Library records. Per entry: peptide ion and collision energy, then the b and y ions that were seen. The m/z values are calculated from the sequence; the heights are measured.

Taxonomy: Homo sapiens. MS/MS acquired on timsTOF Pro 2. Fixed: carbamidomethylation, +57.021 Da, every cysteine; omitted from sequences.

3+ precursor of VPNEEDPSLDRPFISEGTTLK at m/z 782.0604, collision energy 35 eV
197.128 533 b2
440.214 333 b4
519.314 35 y5
569.257 168 b5
624.851 519 y11²⁺
626.794 484 b11²⁺
684.284 424 b6
735.388 168 y7
782.422 361 y14²⁺
830.949 999 y15²⁺
848.472 189 y8
868.368 200 b8
888.462 337 y16²⁺
952.984 386 y17²⁺
1017.505 147 y18²⁺
1074.526 368 y19²⁺

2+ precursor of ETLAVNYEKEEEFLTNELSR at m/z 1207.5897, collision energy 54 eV
415.219 314 b4
514.287 547 b5
618.321 379 y5
628.330 613 b6
719.368 999 y6
791.393 489 b7
832.452 452 y7
920.436 430 b8
1237.606 87 y10
1366.649 401 y11

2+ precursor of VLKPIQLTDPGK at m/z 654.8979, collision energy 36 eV
301.187 999 y3
416.214 474 y4
517.262 462 y5
630.346 691 y6
679.450 817 b6
758.404 571 y7
792.534 428 b7
871.488 577 y8
968.541 777 y9
1008.609 223 b9
1096.636 194 y10

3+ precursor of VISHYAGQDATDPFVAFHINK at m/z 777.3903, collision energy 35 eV
414.740 586 y7²⁺
428.719 889 b8²⁺
437.251 275 b4
486.233 999 b9²⁺
488.274 460 y8²⁺
521.751 271 b10²⁺
536.801 783 y9²⁺
572.275 413 b11²⁺
594.314 397 y10²⁺
600.314 197 b5
629.789 507 b12²⁺
658.367 220 y5
671.351 287 b6
678.315 433 b13²⁺
680.356 657 y12²⁺
728.373 299 b7
729.404 555 y6
828.473 547 y7
830.410 189 y15²⁺
836.902 503 b16²⁺
856.431 83 b8
947.460 649 y17²⁺
971.458 319 b9
975.541 307 y8
1035.508 315 b19²⁺
1042.495 661 b10
1059.506 468 y19²⁺
1072.594 767 y9
1143.543 39 b11
1187.621 173 y10
1258.570 429 b12

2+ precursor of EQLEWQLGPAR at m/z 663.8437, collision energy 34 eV
258.108 717 b2
400.230 741 y4
513.314 650 y5
641.373 325 y6
686.314 313 b5
814.373 656 b6
827.452 999 y7
927.457 405 b7
956.495 294 y8
984.479 460 b8
1069.579 625 y9

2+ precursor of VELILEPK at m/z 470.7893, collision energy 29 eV
244.166 785 y2
373.208 581 y3
486.292 567 y4
599.376 432 y5
712.460 999 y6
841.503 256 y7

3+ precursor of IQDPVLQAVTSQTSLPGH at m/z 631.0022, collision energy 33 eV
310.151 999 y3
357.177 395 b3
423.235 548 y4
510.267 487 y5
553.298 487 b5
611.315 298 y6
613.312 431 y12²⁺
666.382 367 b6
669.854 375 y13²⁺
739.373 177 y7
794.441 294 b7
825.428 226 y16²⁺
826.405 193 y8
865.478 359 b8
927.453 137 y9
964.546 210 b9

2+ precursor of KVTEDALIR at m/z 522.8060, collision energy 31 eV
472.324 351 y4
587.351 186 y5
644.325 323 b6
716.394 212 y6
757.409 77 b7
817.441 999 y7
916.510 565 y8